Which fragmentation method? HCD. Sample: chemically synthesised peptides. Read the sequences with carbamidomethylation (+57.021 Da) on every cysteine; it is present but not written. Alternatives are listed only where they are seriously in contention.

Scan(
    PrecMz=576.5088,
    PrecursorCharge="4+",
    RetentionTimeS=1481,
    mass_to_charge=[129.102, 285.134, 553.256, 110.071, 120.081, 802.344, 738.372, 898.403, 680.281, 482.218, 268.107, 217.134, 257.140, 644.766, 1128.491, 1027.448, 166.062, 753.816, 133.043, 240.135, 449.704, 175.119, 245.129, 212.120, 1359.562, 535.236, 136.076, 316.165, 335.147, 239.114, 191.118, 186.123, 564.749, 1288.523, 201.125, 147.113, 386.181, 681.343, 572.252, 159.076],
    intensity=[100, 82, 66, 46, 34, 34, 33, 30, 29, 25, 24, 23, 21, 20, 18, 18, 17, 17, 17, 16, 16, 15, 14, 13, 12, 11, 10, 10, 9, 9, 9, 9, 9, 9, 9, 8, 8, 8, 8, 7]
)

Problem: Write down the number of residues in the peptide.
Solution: Length: 19 residues.

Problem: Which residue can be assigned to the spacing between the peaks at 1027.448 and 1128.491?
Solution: A difference of 101.043 is observed; it matches threonine (T), residue mass 101.048.

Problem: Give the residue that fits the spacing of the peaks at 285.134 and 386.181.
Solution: The gap equals 101.047 and corresponds to threonine (T), which has a residue mass of 101.048.

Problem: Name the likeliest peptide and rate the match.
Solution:
  FHTGEKPFACTECGKAFCR [99%]

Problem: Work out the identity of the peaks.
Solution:
m/z 110.071: immonium H
m/z 120.081: immonium F
m/z 133.043: immonium C(cam)
m/z 159.076: internal TG
m/z 175.119: y1
m/z 186.123: internal GK
m/z 217.134: internal PF-28
m/z 239.114: internal HT
m/z 245.129: internal PF
m/z 257.140: a2
m/z 285.134: b2
m/z 316.165: internal PFA
m/z 335.147: y2
m/z 386.181: b3
m/z 449.704: y7^2+
m/z 482.218: y3
m/z 535.236: y13^3+
m/z 553.256: y4
m/z 564.749: y9^2+
m/z 572.252: b5
m/z 644.766: y10^2+
m/z 680.281: y11^2+
m/z 681.343: y5
m/z 738.372: y6
m/z 753.816: y12^2+
m/z 802.344: y13^2+
m/z 898.403: y7
m/z 1027.448: y8
m/z 1128.491: y9
m/z 1288.523: y10
m/z 1359.562: y11

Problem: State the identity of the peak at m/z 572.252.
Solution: m/z 572.252, ion b5, the first 5 residues (FHTGE), charge 1+.

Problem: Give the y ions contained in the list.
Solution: y1, y2, y3, y4, y5, y6, y7, y8, y9, y10, y11, y12 and y13.

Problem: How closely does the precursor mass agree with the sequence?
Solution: Since the calculated m/z is 576.5093, the error works out to -0.9 ppm.